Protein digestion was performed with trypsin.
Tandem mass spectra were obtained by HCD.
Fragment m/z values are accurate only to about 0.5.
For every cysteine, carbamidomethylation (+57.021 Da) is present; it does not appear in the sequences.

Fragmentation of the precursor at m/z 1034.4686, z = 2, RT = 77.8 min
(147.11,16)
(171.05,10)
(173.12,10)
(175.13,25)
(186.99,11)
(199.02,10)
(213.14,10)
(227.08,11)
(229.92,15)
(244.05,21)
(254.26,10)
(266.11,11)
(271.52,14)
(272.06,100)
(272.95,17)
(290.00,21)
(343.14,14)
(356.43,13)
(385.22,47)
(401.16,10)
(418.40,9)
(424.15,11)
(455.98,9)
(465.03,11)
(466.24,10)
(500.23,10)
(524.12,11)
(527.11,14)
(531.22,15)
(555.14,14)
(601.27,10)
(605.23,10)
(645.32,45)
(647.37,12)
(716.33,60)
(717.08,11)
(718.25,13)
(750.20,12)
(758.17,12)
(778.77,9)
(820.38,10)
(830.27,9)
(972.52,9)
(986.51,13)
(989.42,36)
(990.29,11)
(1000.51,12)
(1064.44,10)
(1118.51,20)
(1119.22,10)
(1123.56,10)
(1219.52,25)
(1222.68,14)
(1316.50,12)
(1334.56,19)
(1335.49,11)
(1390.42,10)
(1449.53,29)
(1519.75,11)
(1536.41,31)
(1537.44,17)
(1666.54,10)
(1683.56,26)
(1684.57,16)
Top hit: (carb)-DLLFSDDTECLANLQDR
Confidence: more likely than not
Neutral mass: 2066.923 Da
Peaks accounted for: 175.13 is y1, 290.00 is y2, 531.22 is y4, 645.32 is y5, 716.33 is y6, 989.42 is y8, 1118.51 is y9, 1219.52 is y10, 1334.56 is y11, 1449.53 is y12, 1536.41 is y13, 1683.56 is y14, 272.06 is b2, 385.22 is b3, 401.16 is y3-17, 1316.50 is y11-18, 601.27 is b5-18, 244.05 is a2, 990.29 is y8 iso1, 1335.49 is y11 iso1, 1537.44 is y13 iso1, 1684.57 is y14 iso1